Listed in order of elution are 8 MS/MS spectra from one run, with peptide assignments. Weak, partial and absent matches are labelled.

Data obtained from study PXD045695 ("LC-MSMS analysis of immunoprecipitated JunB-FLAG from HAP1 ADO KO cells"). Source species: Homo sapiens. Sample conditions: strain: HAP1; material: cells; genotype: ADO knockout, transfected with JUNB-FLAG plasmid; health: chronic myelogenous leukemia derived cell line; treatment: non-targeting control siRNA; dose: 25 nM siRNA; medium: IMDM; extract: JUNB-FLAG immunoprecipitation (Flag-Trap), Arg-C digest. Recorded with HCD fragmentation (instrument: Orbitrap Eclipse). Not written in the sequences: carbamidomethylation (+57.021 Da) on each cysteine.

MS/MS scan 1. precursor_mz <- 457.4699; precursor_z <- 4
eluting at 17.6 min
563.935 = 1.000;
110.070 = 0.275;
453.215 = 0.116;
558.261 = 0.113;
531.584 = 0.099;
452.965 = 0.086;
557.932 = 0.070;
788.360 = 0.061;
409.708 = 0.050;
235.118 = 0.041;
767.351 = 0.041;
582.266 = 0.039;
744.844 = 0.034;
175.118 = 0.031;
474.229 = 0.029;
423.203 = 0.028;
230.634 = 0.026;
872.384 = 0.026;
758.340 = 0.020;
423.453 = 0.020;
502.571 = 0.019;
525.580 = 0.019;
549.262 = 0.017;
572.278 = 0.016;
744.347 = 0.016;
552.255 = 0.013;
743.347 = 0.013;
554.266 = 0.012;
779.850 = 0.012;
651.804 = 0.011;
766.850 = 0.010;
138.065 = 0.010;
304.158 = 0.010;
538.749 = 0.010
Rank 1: HPSWRSEETQERER
Confidence: secure, 99%
Calculated monoisotopic mass: 1825.8456 Da
Species: Homo sapiens
Interpreted peaks:
| m/z | ion |
|---|---|
| 175.118 | y1 |
| 304.158 | y2 |
| 230.634 | y3++ |
| 409.708 | y6++ |
| 474.229 | y7++ |
| 538.749 | y8++ |
| 582.266 | y9++ |
| 502.571 | y11+++ |
| 531.584 | y12+++ |
| 563.935 | y13+++ |
| 423.203 | y13++++ |
| 235.118 | b2 |
| 572.278 | y4-NH3 |
| 651.804 | y10-NH3++ |
| 744.347 | y11-H2O++ |
| 744.844 | y11-NH3++ |
| 788.360 | y12-NH3++ |
| 452.965 | prec-H2O++++ |
| 453.215 | prec-NH3++++ |
| 743.347 | internal-PSWRSE |
| 110.070 | immonium H |
| 423.453 | y13++++ isotope |

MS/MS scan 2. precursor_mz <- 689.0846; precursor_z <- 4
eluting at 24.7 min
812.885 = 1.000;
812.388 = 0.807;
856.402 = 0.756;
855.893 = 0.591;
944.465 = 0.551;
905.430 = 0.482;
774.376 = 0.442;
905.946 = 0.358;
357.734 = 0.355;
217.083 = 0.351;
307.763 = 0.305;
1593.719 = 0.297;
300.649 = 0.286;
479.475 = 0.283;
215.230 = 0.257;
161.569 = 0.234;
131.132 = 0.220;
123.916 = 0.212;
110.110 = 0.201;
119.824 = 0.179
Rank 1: TDVKSQDVAVSPQQQQCSKSYVDR
Confidence: uncertain, 60%
Runners-up: something else, uncertain, 40%
Interpreted peaks:
| m/z | ion |
|---|---|
| 812.388 | y13++ |
| 855.893 | y14++ |
| 905.430 | y15++ |
| 217.083 | b2 |
| 774.376 | b7 |
| 944.465 | b9 |
| 856.402 | b8-NH3 |
| 812.885 | y13++ isotope |

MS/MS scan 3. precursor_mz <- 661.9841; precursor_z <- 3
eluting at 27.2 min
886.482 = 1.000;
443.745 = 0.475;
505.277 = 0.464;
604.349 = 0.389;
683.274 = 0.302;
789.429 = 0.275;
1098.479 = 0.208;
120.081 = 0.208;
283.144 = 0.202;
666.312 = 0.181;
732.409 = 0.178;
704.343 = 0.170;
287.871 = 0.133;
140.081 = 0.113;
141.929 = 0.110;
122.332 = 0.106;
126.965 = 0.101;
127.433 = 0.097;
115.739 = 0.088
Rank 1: SQTVKCSCFPGQVAGTTR
Confidence: probable, 90%
Calculated monoisotopic mass: 1982.9302 Da
Interpreted peaks:
| m/z | ion |
|---|---|
| 505.277 | y5 |
| 604.349 | y6 |
| 732.409 | y7 |
| 789.429 | y8 |
| 886.482 | y9 |
| 443.745 | y9++ |
| 704.343 | b6 |
| 1098.479 | b9 |
| 283.144 | internal-PGQ |
| 120.081 | immonium F |

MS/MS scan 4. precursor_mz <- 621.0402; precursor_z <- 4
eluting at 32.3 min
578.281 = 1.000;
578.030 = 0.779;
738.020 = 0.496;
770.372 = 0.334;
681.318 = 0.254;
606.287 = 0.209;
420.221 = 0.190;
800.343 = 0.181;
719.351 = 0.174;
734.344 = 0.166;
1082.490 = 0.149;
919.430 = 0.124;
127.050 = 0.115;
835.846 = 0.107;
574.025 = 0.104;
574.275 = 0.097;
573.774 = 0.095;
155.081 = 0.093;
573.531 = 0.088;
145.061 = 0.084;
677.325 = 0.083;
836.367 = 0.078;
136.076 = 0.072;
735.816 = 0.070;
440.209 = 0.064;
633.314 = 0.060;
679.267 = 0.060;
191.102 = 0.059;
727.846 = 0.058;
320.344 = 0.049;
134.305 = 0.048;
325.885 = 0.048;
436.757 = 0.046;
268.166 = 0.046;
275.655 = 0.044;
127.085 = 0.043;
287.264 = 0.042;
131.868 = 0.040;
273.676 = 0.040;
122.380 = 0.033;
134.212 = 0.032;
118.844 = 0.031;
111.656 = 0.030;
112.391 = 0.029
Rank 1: GDPGLGERDWTSKYGQGAGEGSTR
Confidence: probable, 90%
Calculated monoisotopic mass: 2480.1316 Da
Species: Homo sapiens
Interpreted peaks:
| m/z | ion |
|---|---|
| 420.221 | y4 |
| 606.287 | y6 |
| 677.325 | y7 |
| 734.344 | y8 |
| 919.430 | y10 |
| 1082.490 | y11 |
| 681.318 | y19+++ |
| 738.020 | y21+++ |
| 770.372 | y22+++ |
| 578.030 | y22++++ |
| 145.061 | a2 |
| 268.166 | internal-PGL |
| 136.076 | immonium Y |
| 578.281 | y22++++ isotope |

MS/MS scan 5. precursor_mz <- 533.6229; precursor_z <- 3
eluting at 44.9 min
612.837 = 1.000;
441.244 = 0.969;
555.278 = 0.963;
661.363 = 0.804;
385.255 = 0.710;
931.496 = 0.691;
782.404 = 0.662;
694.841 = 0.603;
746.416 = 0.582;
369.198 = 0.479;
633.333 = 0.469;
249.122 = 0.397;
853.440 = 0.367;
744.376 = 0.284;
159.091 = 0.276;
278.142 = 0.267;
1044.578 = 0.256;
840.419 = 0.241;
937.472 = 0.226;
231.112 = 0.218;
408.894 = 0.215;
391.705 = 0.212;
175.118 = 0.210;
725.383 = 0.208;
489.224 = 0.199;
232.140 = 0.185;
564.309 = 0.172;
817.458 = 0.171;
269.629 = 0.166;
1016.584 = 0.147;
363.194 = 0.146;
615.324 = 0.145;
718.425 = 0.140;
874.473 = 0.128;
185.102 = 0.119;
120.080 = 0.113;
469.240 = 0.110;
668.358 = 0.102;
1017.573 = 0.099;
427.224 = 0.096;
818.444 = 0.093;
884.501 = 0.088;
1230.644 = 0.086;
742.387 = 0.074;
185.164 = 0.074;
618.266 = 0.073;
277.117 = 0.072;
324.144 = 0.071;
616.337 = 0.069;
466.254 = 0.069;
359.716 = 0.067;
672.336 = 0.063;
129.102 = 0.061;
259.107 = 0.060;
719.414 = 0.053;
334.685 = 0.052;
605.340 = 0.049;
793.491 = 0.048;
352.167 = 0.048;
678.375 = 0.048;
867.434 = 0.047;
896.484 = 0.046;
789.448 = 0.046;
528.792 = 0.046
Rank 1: IREFSLAGGIWHGR
Confidence: secure, 99%
Calculated monoisotopic mass: 1597.8477 Da
Species: Homo sapiens
Interpreted peaks:
| m/z | ion |
|---|---|
| 175.118 | y1 |
| 232.140 | y2 |
| 369.198 | y3 |
| 185.102 | y3++ |
| 555.278 | y4 |
| 278.142 | y4++ |
| 668.358 | y5 |
| 334.685 | y5++ |
| 725.383 | y6 |
| 363.194 | y6++ |
| 782.404 | y7 |
| 391.705 | y7++ |
| 853.440 | y8 |
| 427.224 | y8++ |
| 633.333 | b5 |
| 746.416 | b6 |
| 817.458 | b7 |
| 874.473 | b8 |
| 931.496 | b9 |
| 466.254 | b9++ |
| 1044.578 | b10 |
| 269.629 | y4-NH3++ |
| 615.324 | b5-H2O |
| 605.340 | a5 |
| 718.425 | a6 |
| 1016.584 | a10 |
| 249.122 | internal-EF-CO |
| 259.107 | internal-EF-H2O |
| 277.117 | internal-EF |
| 324.144 | internal-WH |
| 120.080 | immonium F |
| 159.091 | immonium W |

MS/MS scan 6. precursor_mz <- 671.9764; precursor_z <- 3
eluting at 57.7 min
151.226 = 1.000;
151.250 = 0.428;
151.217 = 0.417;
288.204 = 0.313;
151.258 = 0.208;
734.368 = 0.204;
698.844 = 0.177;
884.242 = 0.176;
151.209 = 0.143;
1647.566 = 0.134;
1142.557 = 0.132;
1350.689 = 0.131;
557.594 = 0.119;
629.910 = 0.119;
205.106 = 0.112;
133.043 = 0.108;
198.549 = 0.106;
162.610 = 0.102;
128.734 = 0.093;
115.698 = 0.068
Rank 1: EACWALRVM(ox)TFDDDIR
Confidence: uncertain, 60%
Runners-up: something else, uncertain, 40%
Interpreted peaks:
| m/z | ion |
|---|---|
| 288.204 | y2 |
| 698.844 | y11++ |
| 734.368 | y12++ |
| 133.043 | immonium C(cam) |

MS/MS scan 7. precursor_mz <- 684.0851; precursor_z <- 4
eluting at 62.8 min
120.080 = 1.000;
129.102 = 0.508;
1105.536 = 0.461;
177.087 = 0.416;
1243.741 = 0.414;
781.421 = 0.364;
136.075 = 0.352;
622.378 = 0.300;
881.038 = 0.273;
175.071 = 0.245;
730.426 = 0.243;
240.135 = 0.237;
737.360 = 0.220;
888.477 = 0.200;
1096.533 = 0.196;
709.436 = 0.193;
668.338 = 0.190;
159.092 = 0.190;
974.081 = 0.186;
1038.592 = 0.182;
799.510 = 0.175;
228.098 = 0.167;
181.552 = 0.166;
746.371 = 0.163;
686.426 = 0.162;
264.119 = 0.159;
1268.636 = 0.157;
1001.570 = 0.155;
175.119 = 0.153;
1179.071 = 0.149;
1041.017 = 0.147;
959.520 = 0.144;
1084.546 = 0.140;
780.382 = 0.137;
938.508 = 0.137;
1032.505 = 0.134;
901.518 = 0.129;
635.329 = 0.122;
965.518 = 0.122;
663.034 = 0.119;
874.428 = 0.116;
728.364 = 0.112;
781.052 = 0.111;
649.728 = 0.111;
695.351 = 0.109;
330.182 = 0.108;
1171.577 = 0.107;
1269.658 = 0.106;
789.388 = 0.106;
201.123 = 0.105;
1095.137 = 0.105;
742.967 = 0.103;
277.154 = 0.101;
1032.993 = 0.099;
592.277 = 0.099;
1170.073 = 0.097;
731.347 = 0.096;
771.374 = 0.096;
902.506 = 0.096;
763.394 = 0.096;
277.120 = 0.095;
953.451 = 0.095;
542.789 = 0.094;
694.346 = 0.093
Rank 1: EKMDLTAKELTEEKESAFEFLSSA
Confidence: probable, 90%
Calculated monoisotopic mass: 2732.3102 Da
Species: Homo sapiens
Interpreted peaks:
| m/z | ion |
|---|---|
| 177.087 | y2 |
| 264.119 | y3 |
| 789.388 | b7 |
| 695.351 | b12++ |
| 1041.017 | b18++ |
| 694.346 | b18+++ |
| 1105.536 | b19++ |
| 737.360 | b19+++ |
| 1179.071 | b20++ |
| 240.135 | b2-H2O |
| 771.374 | b7-H2O |
| 1032.505 | b18-NH3++ |
| 1096.533 | b19-H2O++ |
| 1170.073 | b20-H2O++ |
| 120.080 | immonium F |

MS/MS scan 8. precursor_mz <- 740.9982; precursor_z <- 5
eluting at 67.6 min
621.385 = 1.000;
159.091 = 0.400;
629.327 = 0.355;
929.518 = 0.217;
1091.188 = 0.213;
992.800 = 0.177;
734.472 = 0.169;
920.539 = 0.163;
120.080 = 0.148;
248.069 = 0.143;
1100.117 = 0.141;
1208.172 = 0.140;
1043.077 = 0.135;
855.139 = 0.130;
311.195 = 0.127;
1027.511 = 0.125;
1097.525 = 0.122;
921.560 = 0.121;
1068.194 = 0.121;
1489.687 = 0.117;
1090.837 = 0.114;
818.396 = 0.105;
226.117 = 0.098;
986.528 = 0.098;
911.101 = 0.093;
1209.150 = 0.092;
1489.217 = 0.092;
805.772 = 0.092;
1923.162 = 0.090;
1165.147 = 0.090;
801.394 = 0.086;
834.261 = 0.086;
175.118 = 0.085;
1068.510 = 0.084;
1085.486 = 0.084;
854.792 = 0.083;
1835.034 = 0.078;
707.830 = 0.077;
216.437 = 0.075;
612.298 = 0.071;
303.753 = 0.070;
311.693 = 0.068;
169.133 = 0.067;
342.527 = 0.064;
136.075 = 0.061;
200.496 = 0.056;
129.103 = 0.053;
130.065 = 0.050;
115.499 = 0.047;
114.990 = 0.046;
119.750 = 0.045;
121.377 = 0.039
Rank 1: KGESLNPVSDLFSELNISEIQKLKQQLMQVER
Confidence: uncertain, 60%
Runners-up: something else, uncertain, 40%
Interpreted peaks:
| m/z | ion |
|---|---|
| 175.118 | y1 |
| 929.518 | y15++ |
| 1043.077 | y17++ |
| 629.327 | b6 |
| 1027.511 | b10 |
| 612.298 | b6-NH3 |
| 120.080 | immonium F |